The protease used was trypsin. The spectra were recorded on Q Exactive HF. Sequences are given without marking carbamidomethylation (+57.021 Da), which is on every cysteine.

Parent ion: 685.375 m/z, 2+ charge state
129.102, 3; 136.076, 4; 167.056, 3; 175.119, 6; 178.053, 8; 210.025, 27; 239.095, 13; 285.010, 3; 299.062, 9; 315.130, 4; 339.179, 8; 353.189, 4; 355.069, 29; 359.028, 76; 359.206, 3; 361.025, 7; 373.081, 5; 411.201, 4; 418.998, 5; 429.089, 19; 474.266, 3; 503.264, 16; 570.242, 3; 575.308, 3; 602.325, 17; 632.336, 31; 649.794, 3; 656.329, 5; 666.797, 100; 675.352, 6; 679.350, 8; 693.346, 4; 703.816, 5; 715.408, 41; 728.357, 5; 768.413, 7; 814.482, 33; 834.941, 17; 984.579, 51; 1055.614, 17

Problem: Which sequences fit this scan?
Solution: GEQAGLVLVGSPSR
Reliability: 0.99

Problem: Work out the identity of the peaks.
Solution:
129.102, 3 ?; 136.076, 4 ?; 167.056, 3 ?; 175.119, 6 y1; 178.053, 8 ?; 210.025, 27 ?; 239.095, 13 ?; 285.010, 3 ?; 299.062, 9 ?; 315.130, 4 b3; 339.179, 8 ?; 353.189, 4 ?; 355.069, 29 ?; 359.028, 76 ?; 359.206, 3 y3; 361.025, 7 ?; 373.081, 5 ?; 411.201, 4 ?; 418.998, 5 ?; 429.089, 19 ?; 474.266, 3 ?; 503.264, 16 y5; 570.242, 3 ?; 575.308, 3 ?; 602.325, 17 y6; 632.336, 31 ?; 649.794, 3 ?; 656.329, 5 ?; 666.797, 100 ?; 675.352, 6 ?; 679.350, 8 ?; 693.346, 4 ?; 703.816, 5 ?; 715.408, 41 y7; 728.357, 5 ?; 768.413, 7 b8; 814.482, 33 y8; 834.941, 17 ?; 984.579, 51 y10; 1055.614, 17 y11

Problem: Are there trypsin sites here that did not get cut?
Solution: None present.